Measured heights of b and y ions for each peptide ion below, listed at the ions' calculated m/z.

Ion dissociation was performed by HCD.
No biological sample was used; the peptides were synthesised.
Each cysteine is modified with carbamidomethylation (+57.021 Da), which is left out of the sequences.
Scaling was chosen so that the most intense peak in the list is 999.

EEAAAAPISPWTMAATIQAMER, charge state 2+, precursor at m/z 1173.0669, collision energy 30
175.12 230 y1
259.09 384 b2
304.16 77 y2
330.13 922 b3
401.17 749 b4
435.20 77 y3
472.20 999 b5
506.24 115 y4
543.24 634 b6
634.30 365 y5
640.29 77 b7
747.38 250 y6
753.38 135 b8
848.43 327 y7
901.95 77 y16^2
919.47 461 y8
990.50 557 y9
1121.54 327 y10
1123.54 115 b11
1222.59 269 y11
1224.59 211 b12
1505.72 768 y13
1592.76 288 y14

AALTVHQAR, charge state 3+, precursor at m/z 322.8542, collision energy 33
143.08 150 b2
175.12 579 y1
246.16 170 y2
256.14 809 y4^2
305.67 120 y5^2
356.20 150 y6^2
374.21 659 y3
511.27 999 y4
610.34 390 y5
711.39 360 y6

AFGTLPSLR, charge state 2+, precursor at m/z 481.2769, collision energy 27
175.12 20 y1
219.11 220 b2
236.65 20 y4^2
276.13 60 b3
293.19 10 y5^2
375.24 10 y3
377.18 50 b4
445.76 20 y8^2
472.29 699 y4
490.27 20 b5
585.37 190 y5
686.42 120 y6
743.44 999 y7
890.51 10 y8

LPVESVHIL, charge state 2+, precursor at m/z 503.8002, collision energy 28
132.10 20 y1
211.14 120 b2
245.19 80 y2
310.21 20 b3
381.71 360 b7^2
398.73 20 y7^2
438.25 90 b8^2
439.26 20 b4
447.26 999 y8^2
481.31 10 y4
568.35 70 y5
625.36 30 b6
697.39 200 y6
762.41 190 b7
796.46 240 y7
893.51 130 y8

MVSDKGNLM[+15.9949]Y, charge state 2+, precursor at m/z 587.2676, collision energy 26
182.08 120 y1
231.12 380 b2
318.15 30 b3
329.12 140 y2
423.21 70 b8^2
433.18 10 b4
442.20 40 y3
496.73 100 b9^2
521.75 10 y9^2
561.27 10 b5
613.27 20 y5
732.33 70 b7
741.36 40 y6
845.42 220 b8
856.39 60 y7
943.42 999 y8
992.45 90 b9
1042.49 140 y9

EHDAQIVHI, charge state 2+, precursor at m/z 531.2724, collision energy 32
132.10 10 y1
267.11 430 b2
269.16 999 y2
368.23 170 y3
382.14 140 b3
453.17 80 b4
465.73 120 b8^2
466.75 270 y8^2
481.31 70 y4
581.23 210 b5
609.37 40 y5
680.41 150 y6
694.32 260 b6
793.38 230 b7
795.44 320 y7

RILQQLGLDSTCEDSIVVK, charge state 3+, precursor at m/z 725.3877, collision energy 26
147.11 274 y1
246.18 309 y2
256.17 59 b4^2
270.19 48 b2
320.20 226 b5^2
345.25 262 y3
376.74 202 b6^2
383.28 226 b3
405.25 357 b7^2
458.33 48 y4
461.80 238 b8^2
475.24 333 y8^2
511.34 309 b4
519.31 214 b9^2
525.76 297 y9^2
545.37 143 y5
562.82 226 b10^2
569.28 107 y10^2
613.35 24 b11^2
626.79 59 y11^2
639.39 809 b5
660.39 285 y6
683.33 95 y12^2
693.36 24 b12^2
711.84 71 y13^2
752.48 606 b6
768.38 95 y14^2
789.44 500 y7
809.50 975 b7
815.40 59 b14^2
832.41 59 y15^2
858.91 107 b15^2
915.46 59 b16^2
922.58 440 b8
949.47 999 y8
964.99 48 b17^2
1014.53 24 b18^2
1037.61 416 b9
1050.51 404 y9
1124.64 178 b10
1137.55 380 y10
1225.69 95 b11
1252.57 488 y11
1365.66 71 y12
1385.72 12 b12
1422.68 178 y13

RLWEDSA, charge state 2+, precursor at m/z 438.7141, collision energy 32
177.09 240 y2
270.19 200 b2
456.27 300 b3
585.31 380 b4
700.34 999 b5
787.37 160 b6

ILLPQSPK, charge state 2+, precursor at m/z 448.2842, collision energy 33
147.11 649 y1
227.18 539 b2
244.17 190 y2
278.66 90 y5^2
331.20 310 y3
335.20 50 y6^2
340.26 20 b3
391.74 150 y7^2
459.26 999 y4
556.31 999 y5
565.37 120 b5
669.39 609 y6
749.46 150 b7
782.48 949 y7

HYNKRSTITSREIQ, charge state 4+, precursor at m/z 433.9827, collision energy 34
147.08 300 y1
260.16 20 y2
301.13 250 b2
350.19 60 b5^2
367.86 10 b9^3
393.70 30 b6^2
415.17 10 b3
440.25 20 y11^3
444.23 140 b7^2
448.91 470 b11^3
478.27 30 y12^3
491.92 999 b12^3
500.77 140 b8^2
529.62 130 b13^3
545.30 40 y4
551.29 40 b9^2
594.81 20 b10^2
595.83 10 y10^2
632.34 190 y5
672.86 10 b11^2
733.38 150 y6
737.38 20 b12^2